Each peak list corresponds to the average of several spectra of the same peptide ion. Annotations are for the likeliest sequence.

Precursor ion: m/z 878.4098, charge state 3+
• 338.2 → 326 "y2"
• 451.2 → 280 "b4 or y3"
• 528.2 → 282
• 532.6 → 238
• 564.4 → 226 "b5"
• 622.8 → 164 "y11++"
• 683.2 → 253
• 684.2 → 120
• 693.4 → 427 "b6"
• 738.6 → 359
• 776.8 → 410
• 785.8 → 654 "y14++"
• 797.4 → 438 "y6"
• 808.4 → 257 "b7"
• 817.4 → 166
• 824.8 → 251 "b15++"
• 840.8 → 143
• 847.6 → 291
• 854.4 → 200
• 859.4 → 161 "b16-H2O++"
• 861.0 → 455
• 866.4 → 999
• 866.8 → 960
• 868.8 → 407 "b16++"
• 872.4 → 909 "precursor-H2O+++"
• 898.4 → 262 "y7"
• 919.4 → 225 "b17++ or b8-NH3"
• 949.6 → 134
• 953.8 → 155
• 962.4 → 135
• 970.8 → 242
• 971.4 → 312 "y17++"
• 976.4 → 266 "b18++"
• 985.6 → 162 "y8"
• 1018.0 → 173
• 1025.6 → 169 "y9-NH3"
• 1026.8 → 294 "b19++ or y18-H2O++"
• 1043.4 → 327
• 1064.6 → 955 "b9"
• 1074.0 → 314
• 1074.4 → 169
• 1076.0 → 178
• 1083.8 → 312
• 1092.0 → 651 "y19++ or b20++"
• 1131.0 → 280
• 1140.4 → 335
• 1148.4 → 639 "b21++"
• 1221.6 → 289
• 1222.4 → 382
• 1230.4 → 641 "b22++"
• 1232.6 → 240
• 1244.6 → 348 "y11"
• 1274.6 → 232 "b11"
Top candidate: HAIELEDQQPLDSDGSTNTMLYR (near certain)
Mods: none
Elemental formula: C110H173N31O42S
Backbone bonds with an ion: 12 of 22
Species: Danio rerio
Residues the ladder does not order: H1-L5, P10-L11, S13-G15, T19-L21

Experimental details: The sample was taken from Danio rerio. Fragmentation used: CID. Fragment m/z values are accurate only to about 0.5.